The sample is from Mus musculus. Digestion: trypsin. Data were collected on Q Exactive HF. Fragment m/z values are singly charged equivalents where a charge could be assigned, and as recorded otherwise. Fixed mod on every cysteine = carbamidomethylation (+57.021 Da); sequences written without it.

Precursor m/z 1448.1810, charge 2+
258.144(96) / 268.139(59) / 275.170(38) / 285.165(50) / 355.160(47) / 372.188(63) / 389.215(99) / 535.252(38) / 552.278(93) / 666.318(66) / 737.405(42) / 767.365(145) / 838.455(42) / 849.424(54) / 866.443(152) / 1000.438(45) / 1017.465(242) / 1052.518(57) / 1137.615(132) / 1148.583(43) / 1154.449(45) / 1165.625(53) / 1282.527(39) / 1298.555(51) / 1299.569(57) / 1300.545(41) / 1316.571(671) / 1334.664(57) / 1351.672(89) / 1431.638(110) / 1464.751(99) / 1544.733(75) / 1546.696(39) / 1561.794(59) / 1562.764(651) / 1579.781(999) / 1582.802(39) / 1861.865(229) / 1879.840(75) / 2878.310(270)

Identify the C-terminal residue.
Lysine [K].

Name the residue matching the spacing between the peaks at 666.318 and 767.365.
It works out to 101.047, which fits threonine (T) (residue mass 101.048).

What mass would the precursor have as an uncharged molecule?
The neutral mass is 2894.347 Da, from (m/z − 1.00728) × 2.

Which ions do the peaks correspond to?
275.170 [y2 +QK], 389.215 [y3 +N], 552.278 [y4 +Y], 666.318 [y5 +N], 767.365 [y6 +T], 1017.465 [y8 +SY], 1316.571 [y11 +PSD], 285.165 [b2 +QR], 737.405 [b7], 866.443 [b8 +E], 1052.518 [b9 +W], 1165.625 [b10 +I], 1351.672 [b12 +GE], 1464.751 [b13 +I], 1579.781 [b14 +D], 258.144 [y2-17], 372.188 [y3-17], 535.252 [y4-17], 1000.438 [y8-17], 1298.555 [y11-18], 268.139 [b2-17], 849.424 [b8-17], 1148.583 [b10-17], 1334.664 [b12-17], 1561.794 [b14-18], 1562.764 [b14-17], 1861.865 [b17-17], 838.455 [a8], 1137.615 [a10], 1299.569 [y11-18 13C]

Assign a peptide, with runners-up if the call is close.
QRPGQGLEWIGEIDPSDSYTNYNQK 0.99

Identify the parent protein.
V303-D-J-C mu protein (V303-D-J-C mu, Q924P9), residues 39 to 63 (not unique: other genes encoding it, 9).

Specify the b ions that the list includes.
b2, b7, b8, b9, b10, b12, b13 and b14.

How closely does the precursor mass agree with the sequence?
Taking 1448.1808 as the calculated m/z, the error equals +0.1 ppm.

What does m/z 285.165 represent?
m/z 285.165 is assigned as b2, that is, the first 2 residues (QR), charge 1+.